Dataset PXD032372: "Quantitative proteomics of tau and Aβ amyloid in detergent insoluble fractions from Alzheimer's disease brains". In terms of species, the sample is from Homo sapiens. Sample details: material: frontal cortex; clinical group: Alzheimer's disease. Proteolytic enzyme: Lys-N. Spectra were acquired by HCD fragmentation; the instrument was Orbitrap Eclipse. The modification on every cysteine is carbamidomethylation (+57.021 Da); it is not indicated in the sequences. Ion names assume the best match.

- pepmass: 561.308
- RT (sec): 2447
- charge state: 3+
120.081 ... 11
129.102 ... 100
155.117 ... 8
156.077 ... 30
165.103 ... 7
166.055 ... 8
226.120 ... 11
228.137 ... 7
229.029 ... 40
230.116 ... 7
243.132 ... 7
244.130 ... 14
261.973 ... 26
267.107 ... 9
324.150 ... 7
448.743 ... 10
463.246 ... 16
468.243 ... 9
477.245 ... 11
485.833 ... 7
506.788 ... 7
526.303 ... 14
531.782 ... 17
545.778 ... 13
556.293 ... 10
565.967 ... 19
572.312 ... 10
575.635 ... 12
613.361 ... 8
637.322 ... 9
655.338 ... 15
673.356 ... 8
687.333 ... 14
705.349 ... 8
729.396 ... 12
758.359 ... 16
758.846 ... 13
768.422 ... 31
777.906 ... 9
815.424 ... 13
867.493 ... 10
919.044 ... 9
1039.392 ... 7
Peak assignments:
mz,ion
156.08,y1 +H
526.30,y4 +LKE
655.34,y5 +E
768.42,y6 +L
867.49,y7 +V
244.13,b2 +KD
572.31,b6
687.33,b7 +D
815.42,b8 +K
267.11,y2-H2O
637.32,y5-H2O
226.12,b2-H2O
448.74,b9-H2O^2
230.12,int. AAS
Proposed sequence: KDAASVDKVLELKEH (prob. 99%)
Chemical formula: C73H124N20O25; Calculated mass: 1680.9046 Da; Matched intensity: 31%; Protein: Heterogeneous nuclear ribonucleoprotein D-like (HNRNPDL, O14979); Protein positions: 197-211; Observed mass: 1680.902 Da; Order not fixed by the main ion series: K1-D2, A3-V6, L12-E14